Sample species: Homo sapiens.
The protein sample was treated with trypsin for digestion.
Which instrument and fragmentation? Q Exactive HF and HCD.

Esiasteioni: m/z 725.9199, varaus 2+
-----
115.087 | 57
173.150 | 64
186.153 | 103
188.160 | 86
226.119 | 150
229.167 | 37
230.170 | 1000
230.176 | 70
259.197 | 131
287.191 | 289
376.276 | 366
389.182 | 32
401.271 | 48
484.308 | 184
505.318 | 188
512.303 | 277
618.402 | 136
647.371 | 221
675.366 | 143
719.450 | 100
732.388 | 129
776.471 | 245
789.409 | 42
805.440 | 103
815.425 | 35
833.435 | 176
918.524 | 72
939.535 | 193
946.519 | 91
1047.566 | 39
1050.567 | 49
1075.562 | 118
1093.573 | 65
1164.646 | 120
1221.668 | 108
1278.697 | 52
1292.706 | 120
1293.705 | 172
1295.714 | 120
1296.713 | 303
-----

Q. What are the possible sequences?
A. (tmt)-GPQYGTLEK(tmt) (confidence 99%)

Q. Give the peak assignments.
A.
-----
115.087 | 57 ?
173.150 | 64 ?
186.153 | 103 ?
188.160 | 86 ?
226.119 | 150 internal-PQ
229.167 | 37 ?
230.170 | 1000 intact tag
230.176 | 70 ?
259.197 | 131 a1
287.191 | 289 b1
376.276 | 366 y1
389.182 | 32 internal-PQY
401.271 | 48 ?
484.308 | 184 a3
505.318 | 188 y2
512.303 | 277 b3
618.402 | 136 y3
647.371 | 221 a4
675.366 | 143 b4
719.450 | 100 y4
732.388 | 129 b5
776.471 | 245 y5
789.409 | 42 ?
805.440 | 103 a6
815.425 | 35 b6-H2O
833.435 | 176 b6
918.524 | 72 a7
939.535 | 193 y6
946.519 | 91 b7
1047.566 | 39 a8
1050.567 | 49 y7-NH3
1075.562 | 118 b8
1093.573 | 65 ?
1164.646 | 120 y8
1221.668 | 108 ?
1278.697 | 52 ?
1292.706 | 120 ?
1293.705 | 172 ?
1295.714 | 120 ?
1296.713 | 303 ?
-----

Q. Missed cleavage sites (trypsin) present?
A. No.

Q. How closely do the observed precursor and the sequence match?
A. Since the calculated m/z is 725.9189, the error works out to +1.3 ppm.

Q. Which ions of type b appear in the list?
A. b1, b3, b4, b5, b6, b7 and b8.

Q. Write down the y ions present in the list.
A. y1, y2, y3, y4, y5, y6 and y8.